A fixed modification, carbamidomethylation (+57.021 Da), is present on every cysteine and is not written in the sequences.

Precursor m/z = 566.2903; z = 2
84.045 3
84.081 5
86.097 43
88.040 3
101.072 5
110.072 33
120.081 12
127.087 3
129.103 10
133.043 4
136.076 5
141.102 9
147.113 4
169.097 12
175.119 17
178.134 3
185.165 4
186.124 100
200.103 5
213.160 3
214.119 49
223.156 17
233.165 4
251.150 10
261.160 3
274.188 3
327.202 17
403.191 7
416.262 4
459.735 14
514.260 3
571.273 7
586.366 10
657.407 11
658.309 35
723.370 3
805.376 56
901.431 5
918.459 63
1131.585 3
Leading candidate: NVLFSCHVR, probability 0.99
Formula: C49H78N16O13S
Bonds covered: 6 of 8
Observed mass: 1130.566 Da
Order not shown by the fragments: N1-V2, C6-H7
Identified fragments:
86.097: immonium L/I
110.072: immonium H
120.081: immonium F
133.043: immonium C(cam)
175.119: y(1)
185.165: int VL-CO
186.124: a(2)
213.160: int VL
214.119: b(2)
233.165: int LF-CO
261.160: int LF
274.188: y(2)
327.202: b(3)
403.191: y(6)++
459.735: y(7)++
571.273: y(4)
658.309: y(5)
805.376: y(6)
901.431: y(7)-NH3
918.459: y(7)

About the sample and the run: Species of origin: Homo sapiens. Precursors were fragmented using HCD.